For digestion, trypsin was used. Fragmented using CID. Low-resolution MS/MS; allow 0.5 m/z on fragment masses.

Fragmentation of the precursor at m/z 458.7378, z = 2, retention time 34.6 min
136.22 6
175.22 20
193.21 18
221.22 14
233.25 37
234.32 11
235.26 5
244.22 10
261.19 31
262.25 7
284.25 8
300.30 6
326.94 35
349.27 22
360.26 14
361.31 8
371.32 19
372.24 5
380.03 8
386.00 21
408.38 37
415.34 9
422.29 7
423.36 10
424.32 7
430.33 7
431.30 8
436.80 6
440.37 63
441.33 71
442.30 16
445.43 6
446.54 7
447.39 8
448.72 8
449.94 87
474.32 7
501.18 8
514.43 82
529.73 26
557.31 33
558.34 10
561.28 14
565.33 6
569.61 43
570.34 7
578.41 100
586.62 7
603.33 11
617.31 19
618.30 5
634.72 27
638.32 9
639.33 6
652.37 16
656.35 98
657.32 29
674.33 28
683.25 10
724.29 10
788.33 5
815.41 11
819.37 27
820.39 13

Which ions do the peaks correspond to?
656.35 (y5+); 449.94 (p-H2O++); 233.25 (a2+); 557.31 (y4+); 261.19 (b2+); 657.32 (y5+ isotope); 819.37 (y6+); 371.32 (y3+); 360.26 (b3+); 820.39 (y6+ isotope); 558.34 (y4+ isotope); 683.25 (b5+); 638.32 (y5-H2O+); 136.22 (imm. Y); 372.24 (y3+ isotope)

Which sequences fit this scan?
PYVWHSK
Match confidence: firm